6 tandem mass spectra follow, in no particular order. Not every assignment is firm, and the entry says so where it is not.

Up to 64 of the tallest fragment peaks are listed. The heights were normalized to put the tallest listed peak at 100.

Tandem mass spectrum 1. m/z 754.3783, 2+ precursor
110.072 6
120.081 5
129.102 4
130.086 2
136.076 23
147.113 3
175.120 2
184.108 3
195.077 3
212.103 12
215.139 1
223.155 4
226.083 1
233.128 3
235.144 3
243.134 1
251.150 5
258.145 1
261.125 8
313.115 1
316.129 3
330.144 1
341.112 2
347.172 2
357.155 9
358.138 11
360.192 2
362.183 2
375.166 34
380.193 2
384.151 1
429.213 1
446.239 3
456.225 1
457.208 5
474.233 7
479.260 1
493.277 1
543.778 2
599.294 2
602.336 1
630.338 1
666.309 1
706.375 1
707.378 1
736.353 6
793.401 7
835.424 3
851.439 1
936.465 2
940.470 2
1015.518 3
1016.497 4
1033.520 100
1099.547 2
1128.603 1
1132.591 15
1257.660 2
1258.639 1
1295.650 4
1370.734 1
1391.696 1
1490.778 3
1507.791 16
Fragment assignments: 175.120 y(1), 599.294 y(4), 736.353 y(5), 835.424 y(6), 936.465 y(7), 1033.520 y(8), 1132.591 y(9), 1295.650 y(10), 212.103 b(2), 375.166 b(3), 474.233 b(4), 1015.518 y(8)-H2O, 1016.497 y(8)-NH3, 195.077 b(2)-NH3, 357.155 b(3)-H2O, 358.138 b(3)-NH3, 456.225 b(4)-H2O, 457.208 b(4)-NH3, 184.108 a(2), 347.172 a(3), 446.239 a(4), 233.128 int. PY-CO, 261.125 int. PY, 360.192 int. PYV, 110.072 imm H, 120.081 imm F, 136.076 imm Y
Candidates:
- NPYVPTVHFNYR picked at isotope +1: 0.99
Elemental formula: C71H99N19O18 | Explained intensity: 76% | Bond coverage: 8 of 11 | Protein: coproporphyrinogen oxidase (NEMVEDRAFT_v1g229388, A7S4S5) | Residues: 118-129

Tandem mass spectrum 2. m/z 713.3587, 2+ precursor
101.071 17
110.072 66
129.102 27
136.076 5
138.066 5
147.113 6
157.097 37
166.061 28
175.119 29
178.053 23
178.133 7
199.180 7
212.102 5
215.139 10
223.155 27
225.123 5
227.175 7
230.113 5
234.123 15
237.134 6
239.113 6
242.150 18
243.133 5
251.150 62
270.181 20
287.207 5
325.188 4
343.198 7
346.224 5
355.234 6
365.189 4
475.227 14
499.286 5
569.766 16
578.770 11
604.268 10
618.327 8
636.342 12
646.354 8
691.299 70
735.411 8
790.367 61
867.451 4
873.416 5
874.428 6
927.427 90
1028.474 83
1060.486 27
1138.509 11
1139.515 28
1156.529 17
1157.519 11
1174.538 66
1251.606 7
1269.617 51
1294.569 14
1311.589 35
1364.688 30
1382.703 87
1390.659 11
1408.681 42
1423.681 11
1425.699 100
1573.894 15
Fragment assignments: 175.119 y(1), 475.227 y(4), 604.268 y(5), 691.299 y(6), 790.367 y(7), 927.427 y(8), 1028.474 y(9), 1156.529 y(10), 578.770 y(10)^2+, 1269.617 y(11), 157.097 b(1), 270.181 b(2), 499.286 b(4), 636.342 b(5), 735.411 b(6), 1251.606 b(11), 1139.515 y(10)-NH3, 569.766 y(10)-H2O^2+, 129.102 a(1), 1425.699 parent, 212.102 int. QT-H2O, 230.113 int. QT, 237.134 int. HV, 239.113 int. TH, 242.150 int. LQ, 325.188 int. LQT-H2O, 343.198 int. LQT, 101.071 imm Q, 110.072 imm H
Candidates:
- [+43.0058]-LLQTHVSEGNER: 0.85
Elemental formula: C58H96N20O22 | Explained intensity: 57% | Bond coverage: 9 of 11 | Protein: alanine transaminase (NEMVEDRAFT_v1g236165, A7T0S1) | Residues: 168-179

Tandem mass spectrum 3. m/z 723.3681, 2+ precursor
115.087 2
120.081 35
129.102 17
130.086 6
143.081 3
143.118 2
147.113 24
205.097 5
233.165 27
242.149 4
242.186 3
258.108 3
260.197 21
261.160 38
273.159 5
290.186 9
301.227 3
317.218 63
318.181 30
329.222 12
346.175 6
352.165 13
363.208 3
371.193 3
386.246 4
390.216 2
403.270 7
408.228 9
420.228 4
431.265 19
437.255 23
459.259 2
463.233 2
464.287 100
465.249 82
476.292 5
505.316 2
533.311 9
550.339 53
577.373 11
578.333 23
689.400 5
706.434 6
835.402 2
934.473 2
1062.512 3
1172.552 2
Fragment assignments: 147.113 y(1), 463.233 y(5), 1062.512 y(10), 143.081 b(1), 129.102 y(1)-H2O, 130.086 y(1)-NH3, 1172.552 y(11)-H2O, 115.087 a(1)
Candidates:
- [+43.0058]-VIQEVEELGGMAK: 0.40

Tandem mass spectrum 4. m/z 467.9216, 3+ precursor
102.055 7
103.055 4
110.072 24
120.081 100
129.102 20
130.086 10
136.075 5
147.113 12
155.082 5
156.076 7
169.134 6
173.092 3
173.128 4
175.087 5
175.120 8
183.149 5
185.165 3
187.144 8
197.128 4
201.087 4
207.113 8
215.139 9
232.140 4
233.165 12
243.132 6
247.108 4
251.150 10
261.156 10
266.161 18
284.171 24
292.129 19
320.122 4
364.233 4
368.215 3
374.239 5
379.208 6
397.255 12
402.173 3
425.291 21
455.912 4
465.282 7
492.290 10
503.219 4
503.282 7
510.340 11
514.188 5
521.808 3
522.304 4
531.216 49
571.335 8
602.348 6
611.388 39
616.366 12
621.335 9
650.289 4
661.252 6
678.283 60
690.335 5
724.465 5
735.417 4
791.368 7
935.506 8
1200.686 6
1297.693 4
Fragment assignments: 147.113 y(1), 284.171 y(2), 397.255 y(3), 510.340 y(4), 611.388 y(5), 724.465 y(6), 402.173 b(3), 531.216 b(4), 678.283 b(5), 791.368 b(6), 129.102 y(1)-H2O, 130.086 y(1)-NH3, 266.161 y(2)-H2O, 514.188 b(4)-NH3, 661.252 b(5)-NH3, 503.219 a(4), 650.289 a(5), 187.144 int. LT-CO, 197.128 int. LT-H2O, 215.139 int. LT, 251.150 int. IH, 364.233 int. LIH, 465.282 int. TLIH, 102.055 imm E, 110.072 imm H, 120.081 imm F
Candidates:
- [+43.0058]-SRDEFLTLIHK: 0.85
Elemental formula: C62H100N18O19 | Explained intensity: 65% | Bond coverage: 8 of 10 | Protein: GTP cyclohydrolase 1 (NEMVEDRAFT_v1g199909, A7RNY6) | Residues: 195-205

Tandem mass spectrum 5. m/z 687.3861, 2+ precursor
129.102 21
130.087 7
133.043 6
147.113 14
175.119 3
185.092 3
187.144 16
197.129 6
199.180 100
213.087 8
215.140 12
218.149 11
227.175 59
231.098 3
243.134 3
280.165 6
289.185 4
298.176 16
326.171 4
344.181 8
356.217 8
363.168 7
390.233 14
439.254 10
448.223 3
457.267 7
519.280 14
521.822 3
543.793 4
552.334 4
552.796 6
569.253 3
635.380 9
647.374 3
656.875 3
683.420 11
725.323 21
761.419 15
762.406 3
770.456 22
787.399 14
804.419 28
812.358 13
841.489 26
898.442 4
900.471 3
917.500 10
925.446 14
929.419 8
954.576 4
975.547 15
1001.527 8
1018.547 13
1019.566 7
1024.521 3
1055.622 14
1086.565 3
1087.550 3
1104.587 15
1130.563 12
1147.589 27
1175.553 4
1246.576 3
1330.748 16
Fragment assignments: 147.113 y(1), 218.149 y(2), 289.185 y(3), 390.233 y(4), 519.280 y(5), 804.419 y(7), 917.500 y(8), 1018.547 y(9), 1147.589 y(10), 227.175 b(2), 356.217 b(3), 457.267 b(4), 129.102 y(1)-H2O, 130.087 y(1)-NH3, 787.399 y(7)-NH3, 900.471 y(8)-NH3, 1001.527 y(9)-NH3, 1130.563 y(10)-NH3, 439.254 b(4)-H2O, 552.334 b(5)-H2O, 199.180 a(2), 187.144 int. TI-CO, 197.129 int. TI-H2O, 213.087 int. ET-H2O, 215.140 int. TI, 231.098 int. ET, 243.134 int. LE, 326.171 int. LET-H2O, 344.181 int. LET
Candidates:
- LLETINK[+43.0058]ETAAK: 0.85
Elemental formula: C59H104N16O21 | Explained intensity: 60% | Bond coverage: 9 of 11

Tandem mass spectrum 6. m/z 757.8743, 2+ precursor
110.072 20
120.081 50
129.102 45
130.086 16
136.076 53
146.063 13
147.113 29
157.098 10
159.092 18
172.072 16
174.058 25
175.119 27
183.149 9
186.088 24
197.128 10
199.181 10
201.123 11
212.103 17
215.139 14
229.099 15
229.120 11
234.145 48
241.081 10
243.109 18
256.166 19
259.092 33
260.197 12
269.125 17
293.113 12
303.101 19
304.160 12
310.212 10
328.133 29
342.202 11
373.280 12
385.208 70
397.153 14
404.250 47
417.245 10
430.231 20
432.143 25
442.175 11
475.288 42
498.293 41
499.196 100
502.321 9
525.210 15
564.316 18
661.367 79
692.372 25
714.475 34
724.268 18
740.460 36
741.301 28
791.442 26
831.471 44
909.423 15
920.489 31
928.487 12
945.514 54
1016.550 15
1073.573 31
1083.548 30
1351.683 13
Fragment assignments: 147.113 y(1), 234.145 y(2), 404.250 y(4), 475.288 y(5), 661.367 y(6), 831.471 y(8), 945.514 y(9), 1016.550 y(10), 1073.573 y(11), 328.133 b(3), 442.175 b(4), 499.196 b(5), 741.301 b(8), 129.102 y(1)-H2O, 130.086 y(1)-NH3, 928.487 y(9)-NH3, 724.268 b(8)-NH3, 229.099 a(2), 243.109 int. ANG, 159.092 imm W
Candidates:
- C[+39.9949]LANGANGIWAGLSK: 0.70

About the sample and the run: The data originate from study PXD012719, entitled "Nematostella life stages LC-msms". The biological material was derived from Nematostella vectensis. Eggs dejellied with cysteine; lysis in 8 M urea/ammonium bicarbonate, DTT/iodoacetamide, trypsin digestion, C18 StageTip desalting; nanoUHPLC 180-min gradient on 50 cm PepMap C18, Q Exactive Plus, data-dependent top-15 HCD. Digestion protease: trypsin. Where isotope peaks gave a fragment's charge, it was converted to its singly charged m/z.